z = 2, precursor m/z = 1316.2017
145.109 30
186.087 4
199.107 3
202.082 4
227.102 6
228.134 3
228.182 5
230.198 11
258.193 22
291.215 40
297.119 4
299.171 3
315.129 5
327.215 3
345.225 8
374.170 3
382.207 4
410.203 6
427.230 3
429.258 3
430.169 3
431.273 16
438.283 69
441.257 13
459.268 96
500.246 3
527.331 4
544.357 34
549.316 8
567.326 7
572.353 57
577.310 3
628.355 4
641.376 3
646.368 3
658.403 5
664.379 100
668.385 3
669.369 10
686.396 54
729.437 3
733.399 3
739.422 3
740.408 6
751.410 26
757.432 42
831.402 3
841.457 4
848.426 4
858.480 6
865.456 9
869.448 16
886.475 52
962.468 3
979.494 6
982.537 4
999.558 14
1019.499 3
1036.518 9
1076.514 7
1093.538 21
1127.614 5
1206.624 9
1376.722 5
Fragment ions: 145.109 is intact tag; 186.087 is int(NA); 199.107 is int(PE-CO); 202.082 is int(SN); 227.102 is int(PE); 228.134 is int(NI); 230.198 is a1; 258.193 is b1; 291.215 is y1; 297.119 is int(NAE-H2O); 299.171 is int(INA); 315.129 is int(NAE); 327.215 is b2-H2O; 345.225 is b2; 374.170 is int(PEF); 427.230 is int(IQQG); 431.273 is a3; 438.283 is y2; 441.257 is b3-H2O; 459.268 is b3; 544.357 is a4; 549.316 is y3-H2O; 567.326 is y3; 572.353 is b4; 646.368 is y4-H2O; 658.403 is a5; 664.379 is y4; 668.385 is b5-H2O; 669.369 is b5-NH3; 686.396 is b5; 729.437 is a6; 733.399 is y5-H2O; 739.422 is b6-H2O; 740.408 is b6-NH3; 751.410 is y5; 757.432 is b6; 848.426 is y6-NH3; 858.480 is a7; 865.456 is y6; 869.448 is b7-NH3; 886.475 is b7; 962.468 is y7-NH3; 979.494 is y7; 982.537 is b8-NH3; 999.558 is b8; 1019.499 is y8-NH3; 1036.518 is y8; 1076.514 is y9-NH3; 1093.538 is y9; 1127.614 is b9; 1206.624 is y10; 1376.722 is y12
Call: [+144.1021]-ISNINAEIQQGLLGGNNSPEFK[+144.1021] - almost certain
Modified residues: an iTRAQ 4-plex tag on the N-terminus and an iTRAQ 4-plex tag on K22
Theoretical neutral mass: 2630.3908 Da
Precursor error: -0.7 ppm
Bonds covered: 20 of 21
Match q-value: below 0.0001
Protein match: Sperm equatorial segment protein 1 (Spesp1, Q9D5A0)
Precursor neutral mass: 2630.389 Da
Order taken from the database: G11-L12

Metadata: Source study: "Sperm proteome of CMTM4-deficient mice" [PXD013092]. Source organism: Mus musculus. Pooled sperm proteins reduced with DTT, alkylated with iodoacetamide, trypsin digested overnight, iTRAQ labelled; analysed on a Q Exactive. Recorded for this sample: material: sperm; itraq mix: Cmtm4 knockout and wild type. Enzyme: trypsin. MS used: Q Exactive.